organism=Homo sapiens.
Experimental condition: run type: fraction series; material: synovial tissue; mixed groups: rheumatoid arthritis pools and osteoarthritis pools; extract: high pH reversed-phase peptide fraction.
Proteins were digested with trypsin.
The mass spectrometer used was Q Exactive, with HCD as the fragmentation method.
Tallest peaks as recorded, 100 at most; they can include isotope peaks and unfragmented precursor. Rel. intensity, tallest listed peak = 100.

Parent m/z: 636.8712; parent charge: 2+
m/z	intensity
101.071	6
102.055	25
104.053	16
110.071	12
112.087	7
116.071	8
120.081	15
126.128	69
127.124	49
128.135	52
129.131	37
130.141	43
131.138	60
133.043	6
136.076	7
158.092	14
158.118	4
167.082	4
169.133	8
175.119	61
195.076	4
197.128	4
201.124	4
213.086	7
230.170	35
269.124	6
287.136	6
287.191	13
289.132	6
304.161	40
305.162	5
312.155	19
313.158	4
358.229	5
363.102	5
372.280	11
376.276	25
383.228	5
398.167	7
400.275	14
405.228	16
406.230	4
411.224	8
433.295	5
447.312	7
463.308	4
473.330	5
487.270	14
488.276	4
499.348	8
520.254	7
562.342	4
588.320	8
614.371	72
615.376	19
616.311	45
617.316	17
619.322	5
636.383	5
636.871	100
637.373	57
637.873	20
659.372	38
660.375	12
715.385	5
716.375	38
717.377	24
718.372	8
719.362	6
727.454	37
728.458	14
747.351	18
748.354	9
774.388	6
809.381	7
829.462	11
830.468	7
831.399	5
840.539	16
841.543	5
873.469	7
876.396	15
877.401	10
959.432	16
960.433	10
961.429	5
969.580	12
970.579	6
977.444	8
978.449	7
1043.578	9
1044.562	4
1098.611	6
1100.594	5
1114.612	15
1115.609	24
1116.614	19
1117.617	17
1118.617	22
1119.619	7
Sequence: [TMT6plex]-GIVDLIEER
Conf.: almost certain
PTMs: a TMT 6/10/11-plex tag on the N-terminus
Molecular formula: C53[13C]4H98N13[15N]O18
Precursor error: -0.8 ppm
Bond coverage: 8 of 8
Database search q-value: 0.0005
Source protein: Elongation factor G, mitochondrial (GFM1, Q96RP9)
Position in protein: 213-221
Organism: Homo sapiens
Observed mass: 1271.728 Da
Order not shown by the fragments: none
Peak assignments:
636.871,p^2
614.371,b4
126.128,reporter ion
175.119,y1
131.138,reporter ion
637.373,p^2 iso1
128.135,reporter ion
127.124,reporter ion
130.141,reporter ion
304.161,y2
659.372,y5
129.131,reporter ion
727.454,b5
230.170,intact tag
102.055,imm. E
637.873,p^2 iso2
615.376,b4 iso1
840.539,b6
158.092,y1-NH3
400.275,b2
728.458,b5 iso1
287.191,b1
660.375,y5 iso1
969.580,b7
372.280,a2
499.348,b3
112.087,imm. R-NH3
873.469,y7
287.136,y2-NH3
970.579,b7 iso1
841.543,b6 iso1
305.162,y2 iso1